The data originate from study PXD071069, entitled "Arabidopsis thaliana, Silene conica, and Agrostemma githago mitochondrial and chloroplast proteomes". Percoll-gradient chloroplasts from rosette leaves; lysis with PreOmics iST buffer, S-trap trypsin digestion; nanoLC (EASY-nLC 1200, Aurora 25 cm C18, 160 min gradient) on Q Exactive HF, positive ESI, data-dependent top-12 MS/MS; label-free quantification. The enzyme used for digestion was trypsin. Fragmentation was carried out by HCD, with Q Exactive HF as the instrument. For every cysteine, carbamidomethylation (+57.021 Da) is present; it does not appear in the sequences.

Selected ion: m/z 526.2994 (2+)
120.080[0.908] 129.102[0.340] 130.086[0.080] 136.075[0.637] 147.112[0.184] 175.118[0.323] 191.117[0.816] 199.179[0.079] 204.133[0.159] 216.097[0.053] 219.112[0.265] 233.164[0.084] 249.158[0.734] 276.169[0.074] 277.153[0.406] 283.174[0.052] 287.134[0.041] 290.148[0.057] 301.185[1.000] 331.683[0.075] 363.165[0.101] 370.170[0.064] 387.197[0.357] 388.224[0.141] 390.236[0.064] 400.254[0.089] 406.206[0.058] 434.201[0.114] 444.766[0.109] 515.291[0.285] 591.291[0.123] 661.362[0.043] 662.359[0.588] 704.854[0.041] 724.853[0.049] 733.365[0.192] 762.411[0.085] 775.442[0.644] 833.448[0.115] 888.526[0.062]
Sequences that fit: {"YLLFKPDR": 0.99}
Modifications: none | Elemental formula: C51H78N12O12 | Monoisotopic mass: 1050.5862 Da | Share of listed intensity explained: 57% | Backbone bonds with an ion: 7 of 7 | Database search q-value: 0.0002 | Order taken from the database: none
What each peak is:
- F immonium, 120.080
- Y immonium, 136.075
- y1, 175.118
- a2, 249.158
- int. FK, 276.169
- b2, 277.153
- y2, 290.148
- y5^2, 331.683
- y3-NH3, 370.170
- y3, 387.197
- y6^2, 388.224
- b3, 390.236
- y7^2, 444.766
- y4, 515.291
- y5, 662.359
- y6, 775.442
- y7, 888.526